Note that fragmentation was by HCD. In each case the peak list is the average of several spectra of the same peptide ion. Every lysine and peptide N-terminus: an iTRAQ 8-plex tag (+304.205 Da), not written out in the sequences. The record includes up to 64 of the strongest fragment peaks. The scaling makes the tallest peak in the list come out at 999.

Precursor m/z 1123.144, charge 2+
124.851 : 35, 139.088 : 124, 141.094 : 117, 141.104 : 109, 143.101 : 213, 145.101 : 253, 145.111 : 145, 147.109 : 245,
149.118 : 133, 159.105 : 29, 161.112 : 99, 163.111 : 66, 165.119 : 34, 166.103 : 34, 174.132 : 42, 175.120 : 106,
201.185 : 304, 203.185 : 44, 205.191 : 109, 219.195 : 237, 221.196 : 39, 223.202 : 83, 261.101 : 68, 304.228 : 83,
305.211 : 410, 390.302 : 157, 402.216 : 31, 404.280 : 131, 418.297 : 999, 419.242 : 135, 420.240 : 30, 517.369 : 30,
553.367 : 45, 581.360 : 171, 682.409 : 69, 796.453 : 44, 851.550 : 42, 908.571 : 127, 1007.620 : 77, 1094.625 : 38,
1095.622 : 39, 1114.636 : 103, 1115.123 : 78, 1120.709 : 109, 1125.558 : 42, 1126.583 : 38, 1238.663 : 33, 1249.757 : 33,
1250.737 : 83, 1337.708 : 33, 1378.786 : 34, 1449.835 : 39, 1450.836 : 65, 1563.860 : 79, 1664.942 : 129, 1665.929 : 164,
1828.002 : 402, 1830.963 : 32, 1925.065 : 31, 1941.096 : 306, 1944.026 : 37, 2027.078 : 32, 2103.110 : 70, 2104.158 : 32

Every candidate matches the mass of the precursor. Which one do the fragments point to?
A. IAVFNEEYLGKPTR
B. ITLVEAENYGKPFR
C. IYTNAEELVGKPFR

IYTNAEELVGKPFR, labeled C.

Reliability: 99%
Assignments: y1 = 175.120; cleaved tag = 305.211; a1 = 390.302; y3-NH3 = 402.216; b1 = 418.297; y3 = 419.242; y3 M+1 = 420.240; a2 = 553.367; b2 = 581.360; b3 = 682.409; b4 = 796.453; y4 = 851.550; y5 = 908.571; y6 = 1007.620; precursor-NH3++ = 1114.636; precursor-NH3++ M+1 = 1115.123; y7 = 1120.709; b7 = 1125.558; b8 = 1238.663; y8 = 1249.757; b9 = 1337.708; y9 = 1378.786; y10 = 1449.835; y10 M+1 = 1450.836; y11 = 1563.860; y12 = 1664.942; y12 M+1 = 1665.929; y13 = 1828.002